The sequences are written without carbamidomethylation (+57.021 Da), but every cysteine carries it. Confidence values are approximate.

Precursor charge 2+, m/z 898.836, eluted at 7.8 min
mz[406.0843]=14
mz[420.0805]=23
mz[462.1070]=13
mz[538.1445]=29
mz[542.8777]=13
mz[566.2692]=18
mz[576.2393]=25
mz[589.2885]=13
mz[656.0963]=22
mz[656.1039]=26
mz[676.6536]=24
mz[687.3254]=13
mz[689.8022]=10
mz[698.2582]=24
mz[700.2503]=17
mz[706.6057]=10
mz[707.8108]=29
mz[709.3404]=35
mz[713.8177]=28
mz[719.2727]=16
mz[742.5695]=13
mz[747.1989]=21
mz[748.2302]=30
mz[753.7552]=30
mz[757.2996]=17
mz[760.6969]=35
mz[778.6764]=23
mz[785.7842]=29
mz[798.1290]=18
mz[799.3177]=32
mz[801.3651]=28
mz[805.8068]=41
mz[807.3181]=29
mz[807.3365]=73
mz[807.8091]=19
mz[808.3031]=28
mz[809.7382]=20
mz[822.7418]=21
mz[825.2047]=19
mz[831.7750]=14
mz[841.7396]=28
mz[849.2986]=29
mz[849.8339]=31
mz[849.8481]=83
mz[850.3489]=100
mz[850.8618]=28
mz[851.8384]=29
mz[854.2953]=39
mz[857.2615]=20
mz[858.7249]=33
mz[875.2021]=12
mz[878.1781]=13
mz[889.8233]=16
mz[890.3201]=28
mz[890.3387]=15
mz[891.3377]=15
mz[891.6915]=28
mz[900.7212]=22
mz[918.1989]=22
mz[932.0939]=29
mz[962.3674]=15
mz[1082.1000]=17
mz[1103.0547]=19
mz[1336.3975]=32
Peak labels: 700.2503 [y(5)]; 687.3254 [b(7)]; 801.3651 [b(8) +N]; 1336.3975 [y(10)-H2O]; 849.8481 [precursor-H3PO4(2+)]; 889.8233 [precursor-H2O(2+)]; 890.3201 [precursor-NH3(2+)]; 850.3489 [precursor-H3PO4(2+) 13C]
Best hit: SVAGKEDNT(ph)DT(ph)DQEK
Certainty: about even
Also possible: S(ph)VAGKEDNTDT(ph)DQEK (less likely)
The doubt is over which residue is modified.

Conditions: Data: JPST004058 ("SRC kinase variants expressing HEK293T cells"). Sample species: Homo sapiens. Lysate digested with EasyPep Mini kit; phosphopeptides enriched with High-Select TiO2 kit; LC-MS/MS. The sample: strain: HEK293T; material: cell lysate; extract: TiO2 phosphopeptide enrichment. The peptides come from proteins digested with trypsin.